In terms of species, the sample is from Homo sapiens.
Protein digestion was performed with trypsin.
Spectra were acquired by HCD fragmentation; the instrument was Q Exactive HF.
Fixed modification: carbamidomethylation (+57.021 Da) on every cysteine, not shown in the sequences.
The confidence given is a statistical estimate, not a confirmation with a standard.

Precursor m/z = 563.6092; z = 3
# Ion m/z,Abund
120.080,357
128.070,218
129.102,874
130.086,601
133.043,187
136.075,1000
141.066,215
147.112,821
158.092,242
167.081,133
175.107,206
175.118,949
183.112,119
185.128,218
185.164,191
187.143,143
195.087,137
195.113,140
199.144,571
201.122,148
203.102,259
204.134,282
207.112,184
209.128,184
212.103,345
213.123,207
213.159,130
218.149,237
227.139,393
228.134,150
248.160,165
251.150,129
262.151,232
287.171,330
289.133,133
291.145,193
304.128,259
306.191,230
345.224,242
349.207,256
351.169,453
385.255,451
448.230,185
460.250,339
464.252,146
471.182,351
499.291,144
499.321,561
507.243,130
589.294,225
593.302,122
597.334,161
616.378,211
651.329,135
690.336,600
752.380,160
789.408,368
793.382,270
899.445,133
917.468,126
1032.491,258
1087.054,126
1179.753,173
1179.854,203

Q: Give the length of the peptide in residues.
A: Residue count: 16.

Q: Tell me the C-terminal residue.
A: R, arginine.

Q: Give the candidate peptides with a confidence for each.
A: {"TTPNSGDVQVTEDAVR": "99%"}

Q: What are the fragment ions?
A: 175.118 [y1], 345.224 [y3], 460.250 [y4], 589.294 [y5], 690.336 [y6], 789.408 [y7], 917.468 [y8], 203.102 [b2], 158.092 [y1-NH3], 175.107 [a2], 471.182 [internal PNSGD]